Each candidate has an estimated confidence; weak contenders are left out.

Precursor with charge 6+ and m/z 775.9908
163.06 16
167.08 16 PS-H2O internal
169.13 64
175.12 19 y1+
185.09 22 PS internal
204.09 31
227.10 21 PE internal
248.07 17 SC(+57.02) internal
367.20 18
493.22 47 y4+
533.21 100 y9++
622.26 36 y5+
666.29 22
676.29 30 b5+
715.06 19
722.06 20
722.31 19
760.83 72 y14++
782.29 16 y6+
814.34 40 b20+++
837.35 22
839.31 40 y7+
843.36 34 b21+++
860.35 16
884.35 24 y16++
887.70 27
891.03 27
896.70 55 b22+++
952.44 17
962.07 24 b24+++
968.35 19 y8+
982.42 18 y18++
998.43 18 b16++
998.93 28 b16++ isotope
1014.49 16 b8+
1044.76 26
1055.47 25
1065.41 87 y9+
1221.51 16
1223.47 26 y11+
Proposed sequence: RPDFC(+57.02)PLQC(+57.02)PAHSHYELC(+57.02)GDSC(+57.02)PVSC(+57.02)PSLSAPEGC(+57.02)ESAC(+57.02)R
Chance of being right: 90%
PTMs: carbamidomethylation on C5, carbamidomethylation on C9, carbamidomethylation on C18, carbamidomethylation on C22, carbamidomethylation on C26, carbamidomethylation on C35 and carbamidomethylation on C39 | Molecular formula: C189H288N58O66S7 | Calculated monoisotopic mass: 4649.9008 Da | Matched intensity: 68% | Bond coverage: 16 of 39 | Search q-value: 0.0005 | Order not fixed by the main ion series: R1-C5, P6-Q8, C9-E16, L17-D20, P23-V24, S25-C26, P27-L29, S30-A31, S37-C39

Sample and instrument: The digest was prepared with trypsin. Method used for fragmentation: HCD.